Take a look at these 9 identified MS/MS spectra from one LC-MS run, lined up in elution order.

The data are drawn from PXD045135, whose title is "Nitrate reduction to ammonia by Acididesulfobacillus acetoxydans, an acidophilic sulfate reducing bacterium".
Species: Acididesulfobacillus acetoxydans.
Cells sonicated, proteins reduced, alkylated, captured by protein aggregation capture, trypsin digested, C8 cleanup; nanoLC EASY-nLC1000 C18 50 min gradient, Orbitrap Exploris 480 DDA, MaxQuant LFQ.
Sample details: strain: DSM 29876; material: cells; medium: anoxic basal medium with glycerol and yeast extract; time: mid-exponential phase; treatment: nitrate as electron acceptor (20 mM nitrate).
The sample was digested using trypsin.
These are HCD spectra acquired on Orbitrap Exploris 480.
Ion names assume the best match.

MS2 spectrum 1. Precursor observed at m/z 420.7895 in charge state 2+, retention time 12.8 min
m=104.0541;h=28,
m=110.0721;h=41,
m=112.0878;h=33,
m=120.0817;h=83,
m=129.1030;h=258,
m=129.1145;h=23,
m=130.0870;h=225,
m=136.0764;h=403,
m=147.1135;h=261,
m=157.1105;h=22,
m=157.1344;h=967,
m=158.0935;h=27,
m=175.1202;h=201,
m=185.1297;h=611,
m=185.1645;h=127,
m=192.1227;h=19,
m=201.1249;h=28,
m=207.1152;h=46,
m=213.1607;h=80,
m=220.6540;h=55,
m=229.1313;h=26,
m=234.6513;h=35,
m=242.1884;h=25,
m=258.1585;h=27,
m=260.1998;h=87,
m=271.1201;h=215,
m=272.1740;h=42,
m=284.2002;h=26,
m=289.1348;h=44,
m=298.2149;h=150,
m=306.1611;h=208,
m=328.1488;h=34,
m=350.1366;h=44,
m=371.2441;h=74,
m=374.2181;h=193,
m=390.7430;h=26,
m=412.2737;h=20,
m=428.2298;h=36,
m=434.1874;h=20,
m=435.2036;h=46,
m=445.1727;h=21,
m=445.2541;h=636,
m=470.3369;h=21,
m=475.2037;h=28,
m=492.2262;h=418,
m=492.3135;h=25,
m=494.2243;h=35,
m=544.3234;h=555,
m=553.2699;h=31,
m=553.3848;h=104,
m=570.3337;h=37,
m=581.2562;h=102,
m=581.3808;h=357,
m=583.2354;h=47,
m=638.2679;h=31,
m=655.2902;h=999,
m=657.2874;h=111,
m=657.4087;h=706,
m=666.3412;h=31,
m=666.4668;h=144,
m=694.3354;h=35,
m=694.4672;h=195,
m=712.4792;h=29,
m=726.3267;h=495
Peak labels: 147.1135 y1 +K; 260.1998 y2 +L; 470.3369 y4 +PL; 371.2441 b3 +RLT; 234.6513 b4^2 +P; 581.3808 b5 +L; 694.4672 b6 +L; 129.1030 y1-18; 130.0870 y1-17; 242.1884 y2-18; 666.4668 y6-18; 129.1145 a1; 553.3848 a5; 412.2737 precursor-17^2; 112.0878 immonium R-17
Top hit: RLTPLLK (probable)
Mods: none
Chemical formula: C39H73N11O9
Mass error: +6.1 ppm
Matched intensity: 18%
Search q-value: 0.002
Further peaks fit a co-eluting peptide: LAYGEMR [z=2] - 175.1202 y1; 185.1297 b2; 306.1611 y2; 435.2036 y3; 492.2262 y4; 655.2902 y5; 726.3267 y6

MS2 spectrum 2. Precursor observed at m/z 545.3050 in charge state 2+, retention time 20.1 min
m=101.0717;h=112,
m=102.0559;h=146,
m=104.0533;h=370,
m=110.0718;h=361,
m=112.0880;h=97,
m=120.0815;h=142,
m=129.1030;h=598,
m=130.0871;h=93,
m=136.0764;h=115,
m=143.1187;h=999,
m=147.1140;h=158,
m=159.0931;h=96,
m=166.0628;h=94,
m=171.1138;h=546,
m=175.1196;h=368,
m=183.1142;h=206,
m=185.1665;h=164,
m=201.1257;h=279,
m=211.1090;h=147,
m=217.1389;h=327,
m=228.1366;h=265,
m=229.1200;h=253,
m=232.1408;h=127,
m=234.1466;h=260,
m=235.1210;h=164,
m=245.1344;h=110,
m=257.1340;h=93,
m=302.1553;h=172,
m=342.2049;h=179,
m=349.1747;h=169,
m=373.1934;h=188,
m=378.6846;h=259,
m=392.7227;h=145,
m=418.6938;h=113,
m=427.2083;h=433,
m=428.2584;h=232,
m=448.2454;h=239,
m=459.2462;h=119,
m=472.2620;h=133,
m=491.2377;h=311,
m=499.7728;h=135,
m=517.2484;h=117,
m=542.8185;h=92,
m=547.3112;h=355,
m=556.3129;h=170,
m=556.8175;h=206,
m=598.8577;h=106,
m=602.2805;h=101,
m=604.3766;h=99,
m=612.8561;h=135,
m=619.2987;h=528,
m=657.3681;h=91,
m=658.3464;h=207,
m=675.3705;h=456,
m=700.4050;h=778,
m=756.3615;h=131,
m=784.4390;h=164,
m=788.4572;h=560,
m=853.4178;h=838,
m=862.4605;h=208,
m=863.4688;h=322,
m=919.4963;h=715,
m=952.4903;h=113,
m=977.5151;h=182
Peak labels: 147.1140 y1 +K; 234.1466 y2 +S; 349.1747 y3 +D; 448.2454 y4 +V; 547.3112 y5 +V; 675.3705 y6 +Q; 788.4572 y7 +L; 919.4963 y8 +M; 171.1138 b2 +AV; 302.1553 b3 +M; 129.1030 y1-18; 130.0871 y1-17; 657.3681 y6-18; 658.3464 y6-17; 143.1187 a2; 373.1934 internal-MLQ; 472.2620 internal-VMLQ; 101.0717 immonium Q; 104.0533 immonium M
Top hit: AVMLQVVDSK (secure)
Mods: none
Chemical formula: C47H84N12O15S
Mass error: +5.0 ppm
Matched intensity: 40%
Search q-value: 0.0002
Further peaks fit a co-eluting peptide: AGLRKEEVDLLVPHQANMR [z=4] - 175.1196 y1; 619.2987 y5; 756.3615 y6; 784.4390 b7; 853.4178 y7; 952.4903 y8

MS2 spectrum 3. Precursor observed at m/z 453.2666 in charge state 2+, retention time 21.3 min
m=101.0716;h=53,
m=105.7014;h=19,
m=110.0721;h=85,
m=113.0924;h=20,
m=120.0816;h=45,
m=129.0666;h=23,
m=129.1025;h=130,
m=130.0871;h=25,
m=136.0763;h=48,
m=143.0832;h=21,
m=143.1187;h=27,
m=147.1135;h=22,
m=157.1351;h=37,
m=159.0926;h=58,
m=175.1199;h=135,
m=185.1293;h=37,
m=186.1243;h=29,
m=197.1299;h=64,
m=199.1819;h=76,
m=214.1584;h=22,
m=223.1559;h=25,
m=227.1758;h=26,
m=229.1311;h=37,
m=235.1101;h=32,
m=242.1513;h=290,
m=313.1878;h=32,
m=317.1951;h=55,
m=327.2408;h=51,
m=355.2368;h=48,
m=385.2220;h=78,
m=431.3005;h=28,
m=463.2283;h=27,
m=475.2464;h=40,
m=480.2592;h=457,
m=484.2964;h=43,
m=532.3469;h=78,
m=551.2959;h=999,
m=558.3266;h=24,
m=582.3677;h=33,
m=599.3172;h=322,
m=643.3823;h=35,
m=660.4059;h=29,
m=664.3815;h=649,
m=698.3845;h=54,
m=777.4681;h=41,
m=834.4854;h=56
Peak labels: 175.1199 y1 +R; 317.1951 y3 +AA; 480.2592 y4 +Y; 551.2959 y5 +A; 664.3815 y6 +L; 777.4681 y7 +L; 834.4854 y8 +G; 129.0666 b2 +AG; 242.1513 b3 +L; 355.2368 b4 +L; 229.1311 y2-17; 463.2283 y4-17; 101.0716 a2; 214.1584 a3; 327.2408 a4; 143.0832 internal-AA; 157.1351 internal-LA-28; 185.1293 internal-LA; 199.1819 internal-LL-28; 227.1758 internal-LL; 235.1101 internal-AY; 136.0763 immonium Y
Top hit: AGLLAYAAR (secure)
Mods: none
Chemical formula: C41H68N12O11
Mass error: +6.2 ppm
Matched intensity: 71%
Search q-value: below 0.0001

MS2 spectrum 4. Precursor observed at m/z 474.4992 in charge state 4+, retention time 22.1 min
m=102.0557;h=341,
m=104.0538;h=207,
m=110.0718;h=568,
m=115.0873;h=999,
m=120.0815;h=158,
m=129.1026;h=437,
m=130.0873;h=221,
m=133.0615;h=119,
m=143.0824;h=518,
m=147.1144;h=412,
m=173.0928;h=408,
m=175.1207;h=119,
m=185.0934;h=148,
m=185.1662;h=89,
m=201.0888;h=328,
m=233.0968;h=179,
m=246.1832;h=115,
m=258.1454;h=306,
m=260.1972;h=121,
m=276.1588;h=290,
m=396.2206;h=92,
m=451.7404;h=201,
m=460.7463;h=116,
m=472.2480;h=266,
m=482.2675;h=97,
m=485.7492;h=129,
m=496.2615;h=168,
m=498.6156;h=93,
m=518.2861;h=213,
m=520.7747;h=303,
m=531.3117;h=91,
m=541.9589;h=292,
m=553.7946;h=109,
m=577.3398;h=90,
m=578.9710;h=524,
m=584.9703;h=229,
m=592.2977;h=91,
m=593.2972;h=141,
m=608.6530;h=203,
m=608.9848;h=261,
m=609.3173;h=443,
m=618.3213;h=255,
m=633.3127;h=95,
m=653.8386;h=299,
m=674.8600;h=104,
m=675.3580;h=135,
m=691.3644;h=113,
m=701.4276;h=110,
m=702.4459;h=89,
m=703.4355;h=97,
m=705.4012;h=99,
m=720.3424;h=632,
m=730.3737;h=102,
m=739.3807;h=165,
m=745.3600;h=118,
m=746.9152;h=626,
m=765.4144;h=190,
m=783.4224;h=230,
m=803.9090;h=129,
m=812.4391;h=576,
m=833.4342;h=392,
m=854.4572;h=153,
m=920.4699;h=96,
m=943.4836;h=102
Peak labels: 147.1144 y1 +K; 276.1588 y2 +E; 518.2861 y4 +LE; 633.3127 y5 +D; 720.3424 y6 +S; 833.4342 y7 +L; 485.7492 y8^2 +H; 746.9152 y13^2; 812.4391 y14^2 +M; 541.9589 y14^3; 584.9703 y15^3 +E; 608.6530 y16^3 +A; 143.0824 b2 +AA; 129.1026 y1-18; 130.0873 y1-17; 258.1454 y2-18; 115.0873 a2; 173.0928 internal-AE-28; 201.0888 internal-AE; 102.0557 immonium E; 104.0538 immonium M; 110.0718 immonium H; 608.9848 y16^3 iso1; 609.3173 y16^3 iso2
Top hit: AAEMGLRPVHLSDLEEK (secure)
Mods: none
Chemical formula: C81H135N23O27S
Mass error: +3.1 ppm
Matched intensity: 60%
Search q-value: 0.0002

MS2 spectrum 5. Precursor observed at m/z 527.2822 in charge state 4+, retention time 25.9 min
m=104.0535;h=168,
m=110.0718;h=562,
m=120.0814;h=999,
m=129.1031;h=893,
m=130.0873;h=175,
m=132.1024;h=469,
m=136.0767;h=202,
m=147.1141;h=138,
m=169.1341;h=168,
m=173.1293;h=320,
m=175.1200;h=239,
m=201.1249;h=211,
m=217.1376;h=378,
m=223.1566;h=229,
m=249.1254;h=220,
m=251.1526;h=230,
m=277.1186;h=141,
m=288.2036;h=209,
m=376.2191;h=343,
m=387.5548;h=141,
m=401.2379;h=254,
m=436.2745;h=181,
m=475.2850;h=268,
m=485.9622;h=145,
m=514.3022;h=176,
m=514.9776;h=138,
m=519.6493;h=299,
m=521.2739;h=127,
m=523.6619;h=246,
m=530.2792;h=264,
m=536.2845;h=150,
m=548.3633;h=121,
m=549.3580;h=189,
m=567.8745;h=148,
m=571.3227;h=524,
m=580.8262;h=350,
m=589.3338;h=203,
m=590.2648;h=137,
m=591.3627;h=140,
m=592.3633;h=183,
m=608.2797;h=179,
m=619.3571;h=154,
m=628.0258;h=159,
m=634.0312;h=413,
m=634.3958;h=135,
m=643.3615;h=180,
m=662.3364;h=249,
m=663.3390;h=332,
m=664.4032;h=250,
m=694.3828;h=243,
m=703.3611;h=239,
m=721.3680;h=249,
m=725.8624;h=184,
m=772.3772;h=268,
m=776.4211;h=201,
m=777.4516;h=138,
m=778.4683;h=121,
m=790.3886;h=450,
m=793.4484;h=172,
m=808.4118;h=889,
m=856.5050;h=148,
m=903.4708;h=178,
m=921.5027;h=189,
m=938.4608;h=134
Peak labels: 175.1200 y1 +R; 580.8262 y9^2; 387.5548 y9^3; 401.2379 b3 +LRM; 201.1249 b3^2; 530.2792 b4 +E; 643.3615 b5 +I; 104.0535 immonium M; 136.0767 immonium Y
Top hit: LRMEITSDPYQLDQIKR (probable)
Mods: none
Chemical formula: C91H152N26O29S
Mass error: +2.7 ppm
Matched intensity: 12%
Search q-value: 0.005
Further peaks fit a co-eluting peptide: TPSHIVAIRPLKDGVISDFNVTQK [z=5] - 147.1141 y1; 376.2191 y3; 536.2845 b5; 589.3338 y5; 938.4608 y8

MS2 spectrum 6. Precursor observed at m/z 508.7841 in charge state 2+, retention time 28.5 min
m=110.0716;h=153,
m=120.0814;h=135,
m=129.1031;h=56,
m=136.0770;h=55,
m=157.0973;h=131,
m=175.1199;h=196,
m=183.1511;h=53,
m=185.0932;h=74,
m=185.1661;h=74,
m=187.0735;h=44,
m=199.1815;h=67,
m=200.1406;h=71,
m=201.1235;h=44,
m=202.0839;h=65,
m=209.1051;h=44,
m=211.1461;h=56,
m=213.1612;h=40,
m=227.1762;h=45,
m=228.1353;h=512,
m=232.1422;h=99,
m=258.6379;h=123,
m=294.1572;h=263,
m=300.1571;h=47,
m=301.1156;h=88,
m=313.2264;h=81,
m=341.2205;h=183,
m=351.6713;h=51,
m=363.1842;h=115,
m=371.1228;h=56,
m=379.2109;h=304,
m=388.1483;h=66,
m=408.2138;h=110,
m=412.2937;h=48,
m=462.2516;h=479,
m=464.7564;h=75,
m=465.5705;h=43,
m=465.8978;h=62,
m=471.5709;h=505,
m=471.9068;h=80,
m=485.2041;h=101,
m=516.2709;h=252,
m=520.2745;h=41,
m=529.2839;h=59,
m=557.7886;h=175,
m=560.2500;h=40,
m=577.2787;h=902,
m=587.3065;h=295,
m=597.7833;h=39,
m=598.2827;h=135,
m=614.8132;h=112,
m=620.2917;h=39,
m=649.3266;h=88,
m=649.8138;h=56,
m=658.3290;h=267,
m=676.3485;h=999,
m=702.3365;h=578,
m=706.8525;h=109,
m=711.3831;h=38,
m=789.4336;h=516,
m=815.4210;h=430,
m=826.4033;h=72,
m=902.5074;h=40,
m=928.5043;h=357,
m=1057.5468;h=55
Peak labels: 175.1199 y1 +R; 363.1842 y3 +GM; 462.2516 y4 +V; 577.2787 y5 +D; 676.3485 y6 +V; 789.4336 y7 +L; 228.1353 b3 +GGL; 341.2205 b4 +L; 560.2500 y5-17; 200.1406 a3; 313.2264 a4; 129.1031 internal-VG-28; 157.0973 internal-VG; 185.1661 internal-LV-28; 199.1815 internal-LL-28; 213.1612 internal-LV; 227.1762 internal-LL
Top hit: GGLLVDVGMR (secure)
Mods: none
Chemical formula: C43H77N13O13S
Mass error: +5.1 ppm
Matched intensity: 43%
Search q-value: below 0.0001

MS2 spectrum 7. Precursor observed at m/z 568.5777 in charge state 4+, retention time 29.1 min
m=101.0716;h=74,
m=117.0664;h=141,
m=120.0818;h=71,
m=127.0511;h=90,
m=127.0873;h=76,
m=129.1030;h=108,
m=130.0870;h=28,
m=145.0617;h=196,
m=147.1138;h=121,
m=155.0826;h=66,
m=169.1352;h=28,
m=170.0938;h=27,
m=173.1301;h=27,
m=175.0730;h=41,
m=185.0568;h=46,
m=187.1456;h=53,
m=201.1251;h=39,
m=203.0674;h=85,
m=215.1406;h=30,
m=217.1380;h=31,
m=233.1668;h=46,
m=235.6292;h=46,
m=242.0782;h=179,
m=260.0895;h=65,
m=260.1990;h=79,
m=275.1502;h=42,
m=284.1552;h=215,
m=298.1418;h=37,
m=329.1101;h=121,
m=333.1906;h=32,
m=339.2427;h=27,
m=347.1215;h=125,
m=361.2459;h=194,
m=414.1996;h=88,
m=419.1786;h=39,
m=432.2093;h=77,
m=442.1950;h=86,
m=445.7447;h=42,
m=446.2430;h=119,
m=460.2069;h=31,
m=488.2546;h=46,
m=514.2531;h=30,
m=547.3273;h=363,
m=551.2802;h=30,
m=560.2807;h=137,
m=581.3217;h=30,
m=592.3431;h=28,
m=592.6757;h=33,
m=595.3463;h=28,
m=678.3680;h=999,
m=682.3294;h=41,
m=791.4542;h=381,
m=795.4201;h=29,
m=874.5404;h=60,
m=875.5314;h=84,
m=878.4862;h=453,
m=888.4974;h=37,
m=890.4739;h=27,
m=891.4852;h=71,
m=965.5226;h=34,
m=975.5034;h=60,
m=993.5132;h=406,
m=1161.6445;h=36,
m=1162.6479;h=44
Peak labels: 333.1906 y3 +TGR; 235.6292 y4^2 +H; 284.1552 y5^2 +P; 682.3294 y6 +D; 795.4201 y7 +I; 965.5226 y9 +GL; 1161.6445 y11 +PV; 581.3217 y11^2; 592.3431 y17^3; 155.0826 b2 +GP; 275.1502 y5-18^2; 445.7447 y8-18^2; 446.2430 y8-17^2; 551.2802 b6-17; 595.3463 b12-18^2; 127.0873 a2; 101.0716 immonium Q; 120.0818 immonium F; 592.6757 y17^3 iso1; 1162.6479 y11 iso1
Top hit: GPQTLAFGPLKPVGLIDPHTGR (probable)
Mods: none
Chemical formula: C104H167N29O28
Mass error: +12.4 ppm
Matched intensity: 17%
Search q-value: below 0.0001
Further peaks fit a co-eluting peptide: GSDSIMWTLK [z=2] - 145.0617 b2; 147.1138 y1; 260.0895 b3; 260.1990 y2; 347.1215 b4; 361.2459 y3; 460.2069 b5; 547.3273 y4; 678.3680 y5; 791.4542 y6; 878.4862 y7; 993.5132 y8

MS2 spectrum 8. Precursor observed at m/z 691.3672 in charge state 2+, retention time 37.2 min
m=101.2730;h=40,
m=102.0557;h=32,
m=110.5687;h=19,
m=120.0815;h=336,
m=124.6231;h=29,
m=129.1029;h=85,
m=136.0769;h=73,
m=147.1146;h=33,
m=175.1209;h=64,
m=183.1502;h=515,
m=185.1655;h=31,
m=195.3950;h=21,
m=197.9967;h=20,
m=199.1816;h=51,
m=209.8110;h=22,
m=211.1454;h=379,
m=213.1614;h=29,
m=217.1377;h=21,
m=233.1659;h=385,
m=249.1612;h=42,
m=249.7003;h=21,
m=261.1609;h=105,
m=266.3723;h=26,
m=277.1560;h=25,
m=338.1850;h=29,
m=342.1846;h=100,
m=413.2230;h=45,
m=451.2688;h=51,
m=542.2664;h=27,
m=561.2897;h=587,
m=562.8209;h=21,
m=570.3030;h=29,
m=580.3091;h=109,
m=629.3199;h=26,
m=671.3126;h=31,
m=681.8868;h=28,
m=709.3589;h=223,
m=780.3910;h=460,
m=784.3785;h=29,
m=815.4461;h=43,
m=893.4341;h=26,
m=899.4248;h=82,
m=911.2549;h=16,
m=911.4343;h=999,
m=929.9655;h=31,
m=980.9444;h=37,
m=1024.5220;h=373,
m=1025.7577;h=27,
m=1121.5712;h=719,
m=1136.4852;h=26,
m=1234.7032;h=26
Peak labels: 175.1209 y1 +R; 338.1850 y2 +Y; 451.2688 y3 +L; 580.3091 y4 +E; 709.3589 y5 +E; 780.3910 y6 +A; 911.4343 y7 +M; 1024.5220 y8 +L; 1121.5712 y9 +P; 561.2897 y9^2; 261.1609 b2 +FL; 893.4341 y7-18; 233.1659 a2; 183.1502 internal-LP-28; 211.1454 internal-LP; 249.1612 internal-LY-28; 277.1560 internal-LY; 342.1846 internal-PLM; 413.2230 internal-PLMA; 542.2664 internal-PLMAE; 671.3126 internal-PLMAEE; 102.0557 immonium E; 120.0815 immonium F; 136.0769 immonium Y
Top hit: FLPLMAEELYR (secure)
Mods: none
Chemical formula: C65H100N14O17S
Mass error: +6.3 ppm
Matched intensity: 87%
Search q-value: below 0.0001

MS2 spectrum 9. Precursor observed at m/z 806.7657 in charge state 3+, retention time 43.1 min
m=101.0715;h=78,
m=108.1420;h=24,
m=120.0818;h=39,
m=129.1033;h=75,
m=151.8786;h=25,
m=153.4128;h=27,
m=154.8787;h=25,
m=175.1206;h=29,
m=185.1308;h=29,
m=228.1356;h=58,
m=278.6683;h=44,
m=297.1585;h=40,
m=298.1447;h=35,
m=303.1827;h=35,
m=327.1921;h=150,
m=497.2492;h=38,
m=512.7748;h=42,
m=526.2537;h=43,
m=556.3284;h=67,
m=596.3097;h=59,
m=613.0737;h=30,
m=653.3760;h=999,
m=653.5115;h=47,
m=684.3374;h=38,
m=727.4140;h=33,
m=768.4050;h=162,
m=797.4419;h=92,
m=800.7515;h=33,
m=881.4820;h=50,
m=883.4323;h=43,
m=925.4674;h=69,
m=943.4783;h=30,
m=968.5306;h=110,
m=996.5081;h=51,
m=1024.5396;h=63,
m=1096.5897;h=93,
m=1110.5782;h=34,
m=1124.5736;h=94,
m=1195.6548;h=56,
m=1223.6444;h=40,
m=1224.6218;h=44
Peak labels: 175.1206 y1 +R; 303.1827 y3 +GA; 556.3284 y6 +PGV; 278.6683 y6^2; 653.3760 y7 +P; 327.1921 y7^2; 768.4050 y8 +D; 881.4820 y9 +L; 968.5306 y10 +S; 1096.5897 y11 +Q; 1195.6548 y12 +V; 297.1585 b4; 497.2492 b6 +AE; 596.3097 b7 +V; 883.4323 b10 +ESA; 996.5081 b11 +L; 1124.5736 b12 +Q; 1223.6444 b13 +V; 101.0715 a2; 800.7515 precursor-18^3; 185.1308 internal-AL; 228.1356 internal-QV; 298.1447 internal-PAE; 526.2537 internal-PAEVE
Top hit: GAAPAEVESALQVVQSLDPPGVGAR (secure)
Mods: none
Chemical formula: C104H172N30O36
Mass error: +8.4 ppm
Matched intensity: 77%
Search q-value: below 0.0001